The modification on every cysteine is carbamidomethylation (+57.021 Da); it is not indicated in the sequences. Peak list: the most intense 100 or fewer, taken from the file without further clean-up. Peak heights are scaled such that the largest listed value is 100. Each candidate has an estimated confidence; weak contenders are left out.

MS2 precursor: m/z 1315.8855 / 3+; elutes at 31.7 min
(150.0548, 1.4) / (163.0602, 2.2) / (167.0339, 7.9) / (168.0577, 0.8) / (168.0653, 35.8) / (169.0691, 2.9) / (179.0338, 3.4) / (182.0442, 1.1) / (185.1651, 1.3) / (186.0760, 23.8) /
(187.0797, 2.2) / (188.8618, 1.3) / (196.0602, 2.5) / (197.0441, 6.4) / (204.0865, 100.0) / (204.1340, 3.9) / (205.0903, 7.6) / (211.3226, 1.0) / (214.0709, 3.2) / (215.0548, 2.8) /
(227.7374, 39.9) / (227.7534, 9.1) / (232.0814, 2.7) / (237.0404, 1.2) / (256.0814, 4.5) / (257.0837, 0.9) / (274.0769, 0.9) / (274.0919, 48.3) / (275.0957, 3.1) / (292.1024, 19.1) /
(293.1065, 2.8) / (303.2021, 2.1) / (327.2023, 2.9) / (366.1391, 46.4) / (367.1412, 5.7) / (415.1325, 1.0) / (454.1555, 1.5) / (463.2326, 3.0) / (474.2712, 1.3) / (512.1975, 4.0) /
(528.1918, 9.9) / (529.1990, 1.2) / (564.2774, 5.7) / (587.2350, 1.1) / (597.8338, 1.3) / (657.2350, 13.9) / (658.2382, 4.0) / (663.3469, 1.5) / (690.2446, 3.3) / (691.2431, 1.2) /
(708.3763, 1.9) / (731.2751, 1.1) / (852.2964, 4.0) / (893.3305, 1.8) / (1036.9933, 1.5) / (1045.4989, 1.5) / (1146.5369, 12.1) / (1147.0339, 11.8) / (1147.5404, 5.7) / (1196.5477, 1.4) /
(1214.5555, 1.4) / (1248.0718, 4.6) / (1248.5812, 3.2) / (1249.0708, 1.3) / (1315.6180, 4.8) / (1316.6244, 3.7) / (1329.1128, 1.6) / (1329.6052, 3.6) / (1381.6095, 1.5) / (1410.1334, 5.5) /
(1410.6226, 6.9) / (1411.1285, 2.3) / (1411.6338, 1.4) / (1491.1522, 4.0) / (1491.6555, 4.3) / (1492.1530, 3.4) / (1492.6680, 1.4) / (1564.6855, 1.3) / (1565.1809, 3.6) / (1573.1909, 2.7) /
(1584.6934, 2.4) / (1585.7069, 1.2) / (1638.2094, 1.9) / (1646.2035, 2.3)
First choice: VINFYAGANQSM[+15.9949]NVTCVGK, carrying an N-glycan of composition HexNAc3Hex5Fuc1NeuAc1 (+1856.656 Da) at an undetermined site
Assignment confidence: 90%
Precursor neutral mass: 3944.635 Da
Labelled peaks:
204.0865 ox HexNAc
274.0919 ox NeuAc-H2O
366.1391 ox HexHexNAc
168.0653 ox HexNAc-2H2O
186.0760 ox HexNAc-H2O
292.1024 ox NeuAc
657.2350 ox HexHexNAcNeuAc
1146.5369 Y1(2+)
1147.0339 Y1(2+) isotope
528.1918 ox Hex2HexNAc
205.0903 ox HexNAc isotope
1147.5404 Y1(2+) 2nd isotope
367.1412 ox HexHexNAc isotope
564.2774 y5
1410.1334 Y4(2+)
1248.0718 Y2(2+)
1491.6555 Y5(2+) isotope
1491.1522 Y5(2+)
512.1975 ox HexHexNAcFuc
658.2382 ox HexHexNAcNeuAc isotope
204.1340 y2
1329.6052 Y3(2+) isotope
1492.1530 Y5(2+) 2nd isotope
1248.5812 Y2(2+) isotope
275.0957 ox NeuAc-H2O isotope
463.2326 y4
169.0691 ox HexNAc-2H2O isotope
327.2023 b3
293.1065 ox NeuAc isotope
187.0797 ox HexNAc-H2O isotope
303.2021 y3
708.3763 b6
1329.1128 Y3(2+)
1381.6095 y13
663.3469 y6
185.1651 a2
474.2712 b4
529.1990 ox Hex2HexNAc isotope

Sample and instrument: The digestion used trypsin. Frag. method: HCD.